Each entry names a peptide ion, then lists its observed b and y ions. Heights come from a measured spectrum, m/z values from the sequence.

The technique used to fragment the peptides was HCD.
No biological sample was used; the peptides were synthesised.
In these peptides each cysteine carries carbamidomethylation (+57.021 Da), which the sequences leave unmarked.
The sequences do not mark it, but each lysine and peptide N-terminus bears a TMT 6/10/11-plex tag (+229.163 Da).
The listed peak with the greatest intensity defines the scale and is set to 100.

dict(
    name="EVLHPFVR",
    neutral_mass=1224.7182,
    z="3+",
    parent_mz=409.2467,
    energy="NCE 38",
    msms={175.119: (27, "y(1)"), 259.658: (19, "y(4)++"), 274.187: (14, "y(2)"), 328.187: (2, "y(5)++"), 354.716: (2, "b(4)++"), 359.213: (53, "b(1)"), 421.256: (42, "y(3)"), 458.281: (100, "b(2)"), 518.309: (77, "y(4)"), 571.365: (63, "b(3)"), 655.367: (4, "y(5)"), 708.424: (3, "b(4)")}
)

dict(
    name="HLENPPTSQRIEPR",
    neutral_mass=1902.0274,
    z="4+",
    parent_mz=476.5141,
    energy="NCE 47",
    msms={175.119: (28, "y(1)"), 184.118: (9, "b(1)++"), 240.660: (2, "b(2)++"), 272.172: (47, "y(2)"), 305.182: (4, "b(3)++"), 362.203: (2, "b(4)++"), 367.229: (100, "b(1)"), 399.733: (1, "y(6)++"), 401.214: (3, "y(3)"), 443.249: (4, "y(7)++"), 480.313: (16, "b(2)"), 493.773: (5, "y(8)++"), 514.298: (7, "y(4)"), 542.299: (15, "y(9)++"), 590.825: (6, "y(10)++"), 609.356: (8, "b(3)"), 723.399: (5, "b(4)")}
)

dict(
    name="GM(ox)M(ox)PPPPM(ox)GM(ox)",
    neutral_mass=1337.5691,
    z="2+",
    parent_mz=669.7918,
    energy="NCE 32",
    msms={166.053: (15, "y(1)"), 223.075: (28, "y(2)"), 434.227: (11, "b(2)"), 467.163: (17, "y(4)"), 564.216: (22, "y(5)"), 581.262: (100, "b(3)"), 661.268: (12, "y(6)"), 678.315: (21, "b(4)"), 758.321: (14, "y(7)"), 775.368: (5, "b(5)"), 1116.509: (16, "b(8)"), 1173.530: (3, "b(9)")}
)

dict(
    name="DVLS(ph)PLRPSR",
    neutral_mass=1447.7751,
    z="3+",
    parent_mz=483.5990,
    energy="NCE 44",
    msms={175.119: (57, "y(1)"), 180.106: (5, "y(3)++"), 258.156: (5, "y(4)++"), 262.151: (11, "y(2)"), 314.698: (3, "y(5)++"), 345.197: (100, "b(1)"), 359.204: (86, "y(3)"), 363.224: (47, "y(6)++"), 444.266: (81, "b(2)"), 515.305: (2, "y(4)"), 557.350: (15, "b(3)"), 628.389: (2, "y(5)"), 725.442: (3, "y(6)")}
)

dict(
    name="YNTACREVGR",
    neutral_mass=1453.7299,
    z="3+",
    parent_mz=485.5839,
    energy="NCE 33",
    msms={175.119: (100, "y(1)"), 232.140: (28, "y(2)"), 308.680: (23, "y(5)++"), 331.209: (72, "y(3)"), 388.695: (15, "y(6)++"), 393.234: (26, "b(1)"), 460.251: (77, "y(4)"), 474.738: (57, "y(8)++"), 498.250: (59, "b(6)++"), 507.276: (63, "b(2)"), 531.759: (31, "y(9)++"), 562.771: (61, "b(7)++"), 608.324: (96, "b(3)"), 612.306: (40, "b(8)++"), 640.816: (100, "b(9)++"), 679.361: (60, "b(4)"), 839.392: (17, "b(5)")}
)

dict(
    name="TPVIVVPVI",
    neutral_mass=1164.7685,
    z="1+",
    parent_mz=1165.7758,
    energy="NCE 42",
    msms={328.223: (2, "y(3)"), 331.218: (95, "b(1)"), 428.271: (4, "b(2)"), 526.360: (6, "y(5)"), 527.339: (100, "b(3)"), 639.444: (4, "y(6)"), 640.423: (76, "b(4)"), 739.492: (18, "b(5)"), 838.560: (2, "b(6)")}
)

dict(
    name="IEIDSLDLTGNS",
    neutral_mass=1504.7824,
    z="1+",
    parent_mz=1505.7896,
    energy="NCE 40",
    msms={343.254: (55, "b(1)"), 472.297: (100, "b(2)"), 585.381: (13, "b(3)"), 700.408: (71, "b(4)"), 787.440: (17, "b(5)"), 900.524: (4, "b(6)"), 1015.551: (24, "b(7)")}
)

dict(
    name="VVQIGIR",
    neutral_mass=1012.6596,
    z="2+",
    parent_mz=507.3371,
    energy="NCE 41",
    msms={175.119: (93, "y(1)"), 288.203: (6, "y(2)"), 329.239: (50, "b(1)"), 345.224: (10, "y(3)"), 428.307: (54, "b(2)"), 458.309: (9, "y(4)"), 556.366: (100, "b(3)"), 586.367: (14, "y(5)"), 669.450: (23, "b(4)"), 685.436: (35, "y(6)"), 726.471: (57, "b(5)")}
)

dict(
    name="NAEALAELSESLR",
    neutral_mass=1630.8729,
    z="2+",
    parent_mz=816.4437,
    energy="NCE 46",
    msms={175.119: (83, "y(1)"), 288.203: (12, "y(2)"), 344.213: (69, "b(1)"), 375.235: (35, "y(3)"), 415.250: (33, "b(2)"), 504.278: (5, "y(4)"), 544.293: (84, "b(3)"), 591.310: (9, "y(5)"), 615.330: (100, "b(4)"), 704.394: (19, "y(6)"), 728.414: (60, "b(5)"), 799.451: (36, "b(6)"), 833.436: (4, "y(7)"), 904.473: (7, "y(8)"), 928.494: (34, "b(7)"), 1017.557: (4, "y(9)"), 1041.578: (3, "b(8)"), 1088.595: (11, "y(10)"), 1128.610: (2, "b(9)"), 1217.637: (3, "y(11)"), 1288.674: (4, "y(12)")}
)

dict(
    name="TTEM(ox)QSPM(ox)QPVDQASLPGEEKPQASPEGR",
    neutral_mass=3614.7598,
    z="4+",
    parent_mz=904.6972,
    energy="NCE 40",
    msms={175.119: (19, "y(1)"), 181.095: (25, "y(3)++"), 232.140: (22, "y(2)"), 331.218: (10, "b(1)"), 432.266: (12, "b(2)"), 458.236: (17, "y(4)"), 545.268: (22, "y(5)"), 561.308: (69, "b(3)"), 599.841: (17, "y(9)++"), 616.305: (15, "y(6)"), 664.362: (11, "y(10)++"), 708.344: (36, "b(4)"), 757.394: (8, "y(12)++"), 805.920: (100, "y(13)++"), 836.402: (42, "b(5)"), 841.416: (88, "y(8)"), 862.462: (15, "y(14)++"), 905.978: (36, "y(15)++"), 923.434: (100, "b(6)"), 941.497: (21, "y(16)++"), 1005.526: (15, "y(17)++"), 1161.100: (10, "y(20)++"), 1198.674: (14, "y(9)"), 1295.581: (12, "b(9)"), 1327.717: (10, "y(10)"), 1454.719: (10, "y(25)++"), 1513.781: (8, "y(12)"), 1610.834: (36, "y(13)")}
)

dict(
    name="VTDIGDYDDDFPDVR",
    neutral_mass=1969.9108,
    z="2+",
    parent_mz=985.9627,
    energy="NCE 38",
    msms={175.119: (20, "y(1)"), 274.187: (100, "y(2)"), 329.239: (18, "b(1)"), 389.214: (2, "y(3)"), 430.286: (6, "b(2)"), 486.267: (5, "y(4)"), 545.313: (40, "b(3)"), 633.336: (33, "y(5)"), 658.397: (7, "b(4)"), 715.419: (3, "b(5)"), 748.362: (7, "y(6)"), 830.446: (14, "b(6)"), 863.389: (6, "y(7)"), 993.509: (2, "b(7)"), 1108.536: (3, "b(8)"), 1141.480: (5, "y(9)"), 1223.563: (2, "b(9)"), 1313.528: (2, "y(11)"), 1338.590: (6, "b(10)"), 1426.612: (3, "y(12)"), 1642.687: (1, "y(14)")}
)

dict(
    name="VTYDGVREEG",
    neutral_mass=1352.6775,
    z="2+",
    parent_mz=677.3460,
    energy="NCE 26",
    msms={329.239: (16, "b(1)"), 334.124: (1, "y(3)"), 430.286: (5, "b(2)"), 510.787: (14, "b(7)++"), 575.309: (7, "b(8)++"), 593.350: (4, "b(3)"), 639.830: (37, "b(9)++"), 646.315: (100, "y(6)"), 708.377: (95, "b(4)"), 761.342: (3, "y(7)"), 765.398: (7, "b(5)"), 864.466: (11, "b(6)"), 924.406: (6, "y(8)"), 1025.453: (29, "y(9)")}
)